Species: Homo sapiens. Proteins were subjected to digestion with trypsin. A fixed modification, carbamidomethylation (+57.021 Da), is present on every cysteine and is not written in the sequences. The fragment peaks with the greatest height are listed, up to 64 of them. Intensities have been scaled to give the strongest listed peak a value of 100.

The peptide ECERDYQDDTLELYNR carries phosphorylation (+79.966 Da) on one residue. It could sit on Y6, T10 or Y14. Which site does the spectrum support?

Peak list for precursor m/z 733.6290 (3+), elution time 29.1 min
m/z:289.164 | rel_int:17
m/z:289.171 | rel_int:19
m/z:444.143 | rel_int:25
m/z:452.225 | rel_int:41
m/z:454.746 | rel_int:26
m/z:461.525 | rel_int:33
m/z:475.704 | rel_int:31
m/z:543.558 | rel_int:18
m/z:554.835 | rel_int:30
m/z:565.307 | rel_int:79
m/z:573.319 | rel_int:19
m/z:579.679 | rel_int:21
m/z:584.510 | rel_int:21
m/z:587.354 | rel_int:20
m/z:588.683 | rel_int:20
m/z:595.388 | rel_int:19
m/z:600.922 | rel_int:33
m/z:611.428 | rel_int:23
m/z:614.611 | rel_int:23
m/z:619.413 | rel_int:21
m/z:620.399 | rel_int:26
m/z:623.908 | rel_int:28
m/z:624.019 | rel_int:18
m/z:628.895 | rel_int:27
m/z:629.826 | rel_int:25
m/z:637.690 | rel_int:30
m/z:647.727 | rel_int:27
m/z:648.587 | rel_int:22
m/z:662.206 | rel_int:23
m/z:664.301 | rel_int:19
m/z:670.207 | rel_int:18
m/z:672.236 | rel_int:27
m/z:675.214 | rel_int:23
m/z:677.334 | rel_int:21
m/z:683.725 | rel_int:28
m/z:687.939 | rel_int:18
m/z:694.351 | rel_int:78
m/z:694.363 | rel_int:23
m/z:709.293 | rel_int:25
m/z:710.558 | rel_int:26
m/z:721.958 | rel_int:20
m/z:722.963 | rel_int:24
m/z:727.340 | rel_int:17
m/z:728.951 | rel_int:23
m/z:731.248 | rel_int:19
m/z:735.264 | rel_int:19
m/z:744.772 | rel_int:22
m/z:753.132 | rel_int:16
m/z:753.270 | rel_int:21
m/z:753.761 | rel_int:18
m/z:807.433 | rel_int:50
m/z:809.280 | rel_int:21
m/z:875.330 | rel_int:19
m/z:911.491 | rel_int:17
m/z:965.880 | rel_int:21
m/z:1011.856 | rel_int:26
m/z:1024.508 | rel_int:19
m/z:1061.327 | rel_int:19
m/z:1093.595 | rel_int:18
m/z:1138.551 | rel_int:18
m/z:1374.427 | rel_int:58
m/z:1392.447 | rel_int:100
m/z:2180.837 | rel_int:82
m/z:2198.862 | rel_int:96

Evidence: y7^2 at 454.746, b8^2 at 588.683 and b7 at 1061.327. Fits Y6. Does not fit T10. y4 at 565.307, y5 at 694.351 and b10 at 1392.447 will fit Y6 but will not fit Y14. The site is Y6, and the peptide is written ECERDY(+79.97)QDDTLELYNR.

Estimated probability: 99%
Fragment assignments:
| m/z | ion |
|---|---|
| 289.16 | y2 |
| 452.23 | y3 |
| 565.31 | y4 |
| 694.35 | y5 |
| 807.43 | y6 |
| 454.75 | y7^2 |
| 1138.55 | y9 |
| 1061.33 | b7 |
| 588.68 | b8^2 |
| 1392.45 | b10 |
| 753.27 | b11^2 |
| 677.33 | y5-NH3 |
| 672.24 | b5-H2O |
| 579.68 | b8-H2O^2 |
| 637.69 | b9-NH3^2 |
| 1374.43 | b10-H2O |
| 809.28 | b12-NH3^2 |
| 2198.86 | parent |